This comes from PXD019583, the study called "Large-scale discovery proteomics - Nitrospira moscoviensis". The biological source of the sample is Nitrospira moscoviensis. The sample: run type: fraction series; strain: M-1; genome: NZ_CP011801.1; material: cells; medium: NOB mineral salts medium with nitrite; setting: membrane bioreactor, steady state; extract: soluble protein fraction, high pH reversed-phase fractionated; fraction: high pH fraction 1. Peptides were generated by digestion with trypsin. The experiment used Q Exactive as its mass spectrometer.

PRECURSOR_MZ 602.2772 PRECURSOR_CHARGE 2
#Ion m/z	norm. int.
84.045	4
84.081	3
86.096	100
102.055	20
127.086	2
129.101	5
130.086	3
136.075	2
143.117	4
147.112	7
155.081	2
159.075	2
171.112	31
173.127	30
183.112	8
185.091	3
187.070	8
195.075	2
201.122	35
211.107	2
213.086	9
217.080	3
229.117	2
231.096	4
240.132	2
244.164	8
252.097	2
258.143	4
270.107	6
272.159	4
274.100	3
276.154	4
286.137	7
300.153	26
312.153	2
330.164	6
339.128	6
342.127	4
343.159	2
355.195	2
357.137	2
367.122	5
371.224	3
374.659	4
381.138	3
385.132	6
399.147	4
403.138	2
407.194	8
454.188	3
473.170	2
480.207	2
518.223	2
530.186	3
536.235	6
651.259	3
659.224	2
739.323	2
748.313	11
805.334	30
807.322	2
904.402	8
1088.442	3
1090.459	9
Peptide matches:
1. IGEVGPDEMEK [99%]
Mods: none
Formula: C50H82N12O20S
Precursor error: -7.5 ppm
Cleavages seen: 10 of 10
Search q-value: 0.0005
Protein match: Energy-dependent translational throttle protein EttA (yjjK, A0A0K2GK24)
Residues: 115-125
Measured neutral mass: 1202.540 Da
Order taken from the database: none
Assigned peaks:
immonium E-H2O 84.045
immonium K-NH3 84.081
immonium L/I 86.096
immonium E 102.055
int GP-CO 127.086
y1-H2O 129.101
y1-NH3 130.086
a2 143.117
y1 147.112
int GP 155.081
int GE-CO 159.075
b2 171.112
int PD-CO 185.091
int GE 187.070
int EV-CO 201.122
int EV-H2O 211.107
int PD 213.086
int EV 229.117
y2-H2O 258.143
int GPD 270.107
a3 272.159
y2 276.154
int GEV 286.137
b3 300.153
int PDE 342.127
int GEVG 343.159
y6(2+) 374.659
int GPDE 399.147
y3 407.194
int PDEM 473.170
y4-H2O 518.223
y4 536.235
y5 651.259
y6 748.313
y7 805.334
y8 904.402
y10 1090.459